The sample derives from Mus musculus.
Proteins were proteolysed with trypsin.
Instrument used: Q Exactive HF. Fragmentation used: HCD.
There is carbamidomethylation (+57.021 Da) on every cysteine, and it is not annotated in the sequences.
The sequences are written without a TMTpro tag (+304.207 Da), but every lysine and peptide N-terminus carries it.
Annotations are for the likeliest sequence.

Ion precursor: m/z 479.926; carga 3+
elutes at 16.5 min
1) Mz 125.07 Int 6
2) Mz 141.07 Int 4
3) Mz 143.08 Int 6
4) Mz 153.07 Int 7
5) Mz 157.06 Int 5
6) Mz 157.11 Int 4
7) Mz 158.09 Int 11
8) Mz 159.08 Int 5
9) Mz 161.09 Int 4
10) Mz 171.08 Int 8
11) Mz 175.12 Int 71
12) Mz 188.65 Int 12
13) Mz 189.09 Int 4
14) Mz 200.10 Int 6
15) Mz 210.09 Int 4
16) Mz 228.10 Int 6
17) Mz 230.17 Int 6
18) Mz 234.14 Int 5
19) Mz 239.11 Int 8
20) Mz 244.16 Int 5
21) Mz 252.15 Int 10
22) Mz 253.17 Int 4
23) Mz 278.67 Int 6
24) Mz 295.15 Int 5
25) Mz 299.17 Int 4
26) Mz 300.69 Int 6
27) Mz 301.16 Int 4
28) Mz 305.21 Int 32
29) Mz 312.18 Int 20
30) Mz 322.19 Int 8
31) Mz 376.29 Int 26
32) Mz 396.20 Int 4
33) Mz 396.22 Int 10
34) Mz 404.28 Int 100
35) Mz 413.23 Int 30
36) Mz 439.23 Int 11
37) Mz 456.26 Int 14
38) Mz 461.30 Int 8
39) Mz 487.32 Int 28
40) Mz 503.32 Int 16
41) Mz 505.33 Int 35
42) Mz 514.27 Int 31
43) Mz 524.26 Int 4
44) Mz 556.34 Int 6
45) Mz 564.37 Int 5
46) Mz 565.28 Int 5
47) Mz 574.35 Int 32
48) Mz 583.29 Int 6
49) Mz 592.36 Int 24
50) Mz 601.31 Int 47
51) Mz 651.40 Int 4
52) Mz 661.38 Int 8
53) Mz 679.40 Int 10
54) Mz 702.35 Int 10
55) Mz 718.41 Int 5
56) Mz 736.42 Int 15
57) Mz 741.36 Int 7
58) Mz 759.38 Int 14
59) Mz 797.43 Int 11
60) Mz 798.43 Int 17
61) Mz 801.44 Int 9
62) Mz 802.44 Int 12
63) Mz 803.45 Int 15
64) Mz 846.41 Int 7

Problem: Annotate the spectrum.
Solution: 141.07 is int(GT-H2O), 157.11 is y(1)-H2O, 158.09 is y(1)-NH3, 159.08 is int(GT), 161.09 is int(TS-CO), 171.08 is int(TS-H2O), 175.12 is y(1), 189.09 is int(TS), 239.11 is int(TH), 295.15 is y(2)-NH3, 301.16 is y(5) 2+, 305.21 is cleaved tag, 312.18 is y(2), 376.29 is a(1), 396.20 is y(3)-NH3, 404.28 is b(1), 413.23 is y(3), 487.32 is b(2)-H2O, 505.33 is b(2), 514.27 is y(4), 564.37 is a(3), 574.35 is b(3)-H2O, 583.29 is y(5)-H2O, 592.36 is b(3), 601.31 is y(5), 651.40 is a(4), 661.38 is b(4)-H2O, 679.40 is b(4), 702.35 is y(6), 718.41 is b(5)-H2O, 736.42 is b(5), 741.36 is y(7)-H2O, 759.38 is y(7), 846.41 is y(8)

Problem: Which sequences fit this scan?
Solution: VTSSGTSTTHR
Probability correct: 99%
Other candidates: none

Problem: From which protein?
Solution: Fibrinogen alpha chain (Fga, E9PV24), residues 396 to 406 (shared; other genes: 1).